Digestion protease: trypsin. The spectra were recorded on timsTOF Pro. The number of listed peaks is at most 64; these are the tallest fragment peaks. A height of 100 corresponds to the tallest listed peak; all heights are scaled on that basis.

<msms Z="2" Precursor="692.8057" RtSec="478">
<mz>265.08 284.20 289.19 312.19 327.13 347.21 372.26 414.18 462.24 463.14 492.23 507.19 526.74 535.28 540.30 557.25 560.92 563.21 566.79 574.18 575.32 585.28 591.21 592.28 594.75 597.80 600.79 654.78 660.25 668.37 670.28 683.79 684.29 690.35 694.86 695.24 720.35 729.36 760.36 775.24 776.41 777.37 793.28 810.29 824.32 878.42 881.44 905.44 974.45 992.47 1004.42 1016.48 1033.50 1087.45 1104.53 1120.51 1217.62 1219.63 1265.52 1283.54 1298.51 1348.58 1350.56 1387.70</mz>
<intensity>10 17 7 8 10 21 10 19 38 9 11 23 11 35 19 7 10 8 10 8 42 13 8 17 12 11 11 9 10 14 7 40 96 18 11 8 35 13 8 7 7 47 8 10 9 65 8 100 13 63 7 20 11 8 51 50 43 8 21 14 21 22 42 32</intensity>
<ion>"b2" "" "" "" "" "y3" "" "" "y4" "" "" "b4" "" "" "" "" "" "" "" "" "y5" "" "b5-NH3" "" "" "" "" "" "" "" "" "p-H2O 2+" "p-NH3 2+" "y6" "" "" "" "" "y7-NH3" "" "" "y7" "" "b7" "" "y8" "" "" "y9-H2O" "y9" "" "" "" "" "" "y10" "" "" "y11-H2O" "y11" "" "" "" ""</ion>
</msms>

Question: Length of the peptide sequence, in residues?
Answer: 12 residues long.

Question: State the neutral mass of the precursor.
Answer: Taking the proton mass 1.00728 off the m/z and then multiplying by 2 gives 1383.597 Da.

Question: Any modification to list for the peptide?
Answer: Yes, list dioxidation on M2.

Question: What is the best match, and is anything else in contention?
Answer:
1) TM(diox)QNTSDLDTAR (very likely, 90%)

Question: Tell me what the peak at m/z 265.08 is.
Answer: The peak at m/z 265.08 is the ion b2, which here means the first 2 residues (TM), charge 1+.

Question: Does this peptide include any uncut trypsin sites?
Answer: None were missed.

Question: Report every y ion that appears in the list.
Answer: y3, y4, y5, y6, y7, y8, y9, y10 and y11.